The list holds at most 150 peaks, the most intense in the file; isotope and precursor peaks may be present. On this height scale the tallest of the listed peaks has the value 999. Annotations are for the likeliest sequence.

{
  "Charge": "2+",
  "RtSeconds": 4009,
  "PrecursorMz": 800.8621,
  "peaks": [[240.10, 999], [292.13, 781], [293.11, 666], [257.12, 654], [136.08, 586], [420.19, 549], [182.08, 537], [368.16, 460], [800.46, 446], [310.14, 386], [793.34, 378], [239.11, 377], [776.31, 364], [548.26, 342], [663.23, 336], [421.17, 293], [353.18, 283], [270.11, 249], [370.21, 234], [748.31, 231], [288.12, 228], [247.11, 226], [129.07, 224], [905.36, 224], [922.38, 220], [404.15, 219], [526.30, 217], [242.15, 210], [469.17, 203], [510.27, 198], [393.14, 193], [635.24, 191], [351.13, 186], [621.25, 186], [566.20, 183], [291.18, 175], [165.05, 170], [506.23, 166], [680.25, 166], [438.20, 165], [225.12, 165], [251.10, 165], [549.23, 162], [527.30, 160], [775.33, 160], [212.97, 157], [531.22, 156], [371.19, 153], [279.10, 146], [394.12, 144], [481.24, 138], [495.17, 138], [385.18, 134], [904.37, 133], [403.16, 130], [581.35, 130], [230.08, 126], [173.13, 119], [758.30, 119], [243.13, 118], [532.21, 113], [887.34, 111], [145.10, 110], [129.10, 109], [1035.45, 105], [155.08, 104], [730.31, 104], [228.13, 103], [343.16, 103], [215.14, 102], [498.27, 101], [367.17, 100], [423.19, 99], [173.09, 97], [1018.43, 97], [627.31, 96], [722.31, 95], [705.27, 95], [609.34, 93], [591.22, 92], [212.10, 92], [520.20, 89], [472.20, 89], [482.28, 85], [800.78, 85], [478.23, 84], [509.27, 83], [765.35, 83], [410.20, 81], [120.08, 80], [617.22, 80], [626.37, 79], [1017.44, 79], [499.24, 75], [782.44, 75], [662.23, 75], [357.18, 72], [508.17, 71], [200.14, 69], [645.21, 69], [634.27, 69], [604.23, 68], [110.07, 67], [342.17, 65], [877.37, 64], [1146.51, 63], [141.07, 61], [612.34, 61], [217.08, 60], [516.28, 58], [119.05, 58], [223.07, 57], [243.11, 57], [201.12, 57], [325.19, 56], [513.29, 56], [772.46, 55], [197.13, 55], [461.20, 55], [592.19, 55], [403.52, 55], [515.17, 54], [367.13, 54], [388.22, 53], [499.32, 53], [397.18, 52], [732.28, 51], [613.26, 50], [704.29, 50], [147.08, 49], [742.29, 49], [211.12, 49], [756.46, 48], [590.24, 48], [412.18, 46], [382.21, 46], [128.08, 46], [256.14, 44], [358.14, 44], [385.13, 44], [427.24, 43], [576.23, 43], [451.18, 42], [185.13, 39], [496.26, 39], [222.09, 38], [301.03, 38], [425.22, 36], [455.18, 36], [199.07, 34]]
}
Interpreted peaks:
136.08: Y immonium
145.10: a2
155.08: b2-H2O
173.09: b2
182.08: y1
270.11: b3-H2O
288.12: b3
292.13: y2-H2O
293.11: y2-NH3
310.14: y2
343.16: internal DNI
353.18: internal EIQ-H2O
357.18: internal NIE
370.21: internal IQQ
371.19: internal EIQ
385.18: internal QQQ
393.14: internal YDN
394.12: internal DYD
420.19: y3-H2O
421.17: y3-NH3
423.19: a4
438.20: y3
451.18: b4
472.20: internal DNIE
495.17: internal TDYD
506.23: internal YDNI
508.17: internal DYDN
549.23: y4-NH3
662.23: b6-H2O
663.23: b6-NH3
680.25: b6
775.33: b7-H2O
776.31: b7-NH3
793.34: b7
904.37: b8-H2O
905.36: b8-NH3
922.38: b8
1017.44: b9-H2O
1018.43: b9-NH3
1035.45: b9
1146.51: b10-NH3
Peptide call: ATDYDNIEIQQQY
Match probability: 0.99
Next best: none
PTMs: none
Calculated monoisotopic mass: 1599.7053 Da
Precursor mass error: +2.7 ppm
Bond coverage: 10 of 12
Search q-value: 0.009
Source protein: Spectrin beta chain, non-erythrocytic 1 (SPTBN1, Q01082)
Protein positions: 6-18
Protein's organism: Homo sapiens
Measured neutral mass: 1599.710 Da

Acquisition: Organism: Homo sapiens. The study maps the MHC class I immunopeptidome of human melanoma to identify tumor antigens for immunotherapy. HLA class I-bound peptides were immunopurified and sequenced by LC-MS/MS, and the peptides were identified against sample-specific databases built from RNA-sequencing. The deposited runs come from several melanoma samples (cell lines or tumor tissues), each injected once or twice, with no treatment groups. Recorded for this sample: extract: MHC class I immunoprecipitated peptides. Digestion: none; peptides measured without protease treatment. The peptides were measured on orbitrap.